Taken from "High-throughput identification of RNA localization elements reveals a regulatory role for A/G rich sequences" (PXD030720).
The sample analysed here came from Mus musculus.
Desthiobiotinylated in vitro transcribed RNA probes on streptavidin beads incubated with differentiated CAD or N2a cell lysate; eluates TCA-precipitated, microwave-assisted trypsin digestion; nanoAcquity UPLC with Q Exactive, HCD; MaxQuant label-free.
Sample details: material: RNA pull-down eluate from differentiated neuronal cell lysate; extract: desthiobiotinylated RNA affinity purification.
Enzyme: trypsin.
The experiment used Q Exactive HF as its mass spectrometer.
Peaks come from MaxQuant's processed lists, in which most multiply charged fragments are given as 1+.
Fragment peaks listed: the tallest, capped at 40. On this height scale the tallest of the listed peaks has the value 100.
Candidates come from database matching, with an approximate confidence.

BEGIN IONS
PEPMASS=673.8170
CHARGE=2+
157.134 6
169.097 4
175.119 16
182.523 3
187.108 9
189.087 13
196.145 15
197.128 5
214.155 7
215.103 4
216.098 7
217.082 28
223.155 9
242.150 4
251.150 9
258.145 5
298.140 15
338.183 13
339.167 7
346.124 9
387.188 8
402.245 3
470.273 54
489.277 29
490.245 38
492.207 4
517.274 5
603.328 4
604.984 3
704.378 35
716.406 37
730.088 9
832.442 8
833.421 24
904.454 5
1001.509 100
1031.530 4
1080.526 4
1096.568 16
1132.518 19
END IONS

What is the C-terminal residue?
Arginine, symbol R.

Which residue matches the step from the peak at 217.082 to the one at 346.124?
Difference 129.042, in line with glutamate (E) (residue mass 129.043).

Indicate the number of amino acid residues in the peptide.
Number of residues: 12.

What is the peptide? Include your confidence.
TDEPAETLPSMR
Confidence: 99%

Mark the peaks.
175.119 y1, 490.245 y4, 603.328 y5, 704.378 y6, 833.421 y7, 904.454 y8, 1001.509 y9, 217.082 b2, 346.124 b3, 189.087 a2, 169.097 int(PA), 298.140 int(EPA)

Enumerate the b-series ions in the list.
b2 and b3.

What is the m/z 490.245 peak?
m/z 490.245 is due to y4, that is, the last 4 residues (PSMR), charge 1+.

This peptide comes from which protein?
E3 ubiquitin-protein ligase RAD18 (Rad18, Q9QXK2), residues 375 to 386.

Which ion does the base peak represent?
That's y9 at m/z 1001.509, in other words the last 9 residues (PAETLPSMR), charge 1+.